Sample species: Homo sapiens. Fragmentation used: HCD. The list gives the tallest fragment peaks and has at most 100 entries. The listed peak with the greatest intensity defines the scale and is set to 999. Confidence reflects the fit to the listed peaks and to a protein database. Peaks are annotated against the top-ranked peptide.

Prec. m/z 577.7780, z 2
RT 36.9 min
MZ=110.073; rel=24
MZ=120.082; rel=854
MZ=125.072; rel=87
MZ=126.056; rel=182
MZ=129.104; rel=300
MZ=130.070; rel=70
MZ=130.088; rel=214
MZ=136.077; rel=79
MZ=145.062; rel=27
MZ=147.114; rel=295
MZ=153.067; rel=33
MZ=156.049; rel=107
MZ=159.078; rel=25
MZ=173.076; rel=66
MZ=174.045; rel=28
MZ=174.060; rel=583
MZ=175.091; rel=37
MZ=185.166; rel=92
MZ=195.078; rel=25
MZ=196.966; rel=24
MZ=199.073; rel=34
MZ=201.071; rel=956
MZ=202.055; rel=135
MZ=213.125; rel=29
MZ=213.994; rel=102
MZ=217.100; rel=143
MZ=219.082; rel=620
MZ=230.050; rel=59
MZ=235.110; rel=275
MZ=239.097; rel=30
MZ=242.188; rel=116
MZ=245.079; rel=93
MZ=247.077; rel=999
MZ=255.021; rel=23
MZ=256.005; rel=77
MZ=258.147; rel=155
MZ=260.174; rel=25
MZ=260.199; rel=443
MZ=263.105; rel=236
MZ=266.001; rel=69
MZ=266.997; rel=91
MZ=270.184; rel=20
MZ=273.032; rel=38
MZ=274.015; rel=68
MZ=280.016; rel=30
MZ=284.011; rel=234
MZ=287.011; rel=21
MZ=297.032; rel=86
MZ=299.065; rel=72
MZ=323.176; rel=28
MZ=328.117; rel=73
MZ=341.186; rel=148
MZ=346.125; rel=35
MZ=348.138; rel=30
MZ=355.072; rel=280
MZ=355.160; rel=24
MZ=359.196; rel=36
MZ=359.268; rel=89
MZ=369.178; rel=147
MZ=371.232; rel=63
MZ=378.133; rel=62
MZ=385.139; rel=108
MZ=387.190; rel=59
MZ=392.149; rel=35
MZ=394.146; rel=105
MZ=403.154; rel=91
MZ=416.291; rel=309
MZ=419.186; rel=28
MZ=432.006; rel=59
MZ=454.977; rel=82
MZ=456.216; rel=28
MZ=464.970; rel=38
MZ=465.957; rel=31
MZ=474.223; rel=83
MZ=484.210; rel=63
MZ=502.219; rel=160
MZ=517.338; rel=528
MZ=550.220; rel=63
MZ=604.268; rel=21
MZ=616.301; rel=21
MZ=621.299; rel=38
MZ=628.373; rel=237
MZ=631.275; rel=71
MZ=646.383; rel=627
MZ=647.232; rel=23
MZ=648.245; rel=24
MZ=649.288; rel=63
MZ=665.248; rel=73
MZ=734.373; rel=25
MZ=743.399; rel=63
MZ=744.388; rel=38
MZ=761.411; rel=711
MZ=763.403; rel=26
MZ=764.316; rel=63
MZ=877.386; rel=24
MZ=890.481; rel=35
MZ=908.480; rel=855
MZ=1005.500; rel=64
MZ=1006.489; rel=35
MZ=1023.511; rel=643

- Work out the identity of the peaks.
  - y1 +K, 147.114
- y2 +L, 260.199
- y3 +V, 359.268
- y4 +G, 416.291
- y5 +T, 517.338
- y6 +E, 646.383
- y7 +D, 761.411
- y8 +F, 908.480
- y9 +D, 1023.511
- b2 +MD, 247.077
- b3 +F, 394.146
- y1-H2O, 129.104
- y1-NH3, 130.088
- y2-H2O, 242.188
- y6-H2O, 628.373
- y7-H2O, 743.399
- y7-NH3, 744.388
- y9-H2O, 1005.500
- y9-NH3, 1006.489
- a2, 219.082
- int(TG), 159.078
- int(DF-CO), 235.110
- int(DE), 245.079
- int(TGV), 258.147
- int(DF), 263.105
- int(GVL), 270.184
- int(DET-H2O), 328.117
- int(DET), 346.125
- int(TGVL), 371.232
- int(DFD), 378.133
- int(ETGV), 387.190
- int(FDE), 392.149
- Imm-F, 120.082

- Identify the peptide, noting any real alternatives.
  MDFDETGVLK [0.99]

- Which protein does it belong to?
  Cytosolic 5'-nucleotidase 3A (NT5C3A, Q9H0P0), residues 231 to 240.

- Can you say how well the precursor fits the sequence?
  Error +7.7 ppm vs. calculated m/z 577.7735.

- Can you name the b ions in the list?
  b2 and b3.

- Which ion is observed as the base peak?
  m/z: 247.077 | Ion: b2 | Description: the first 2 residues (MD), charge 1+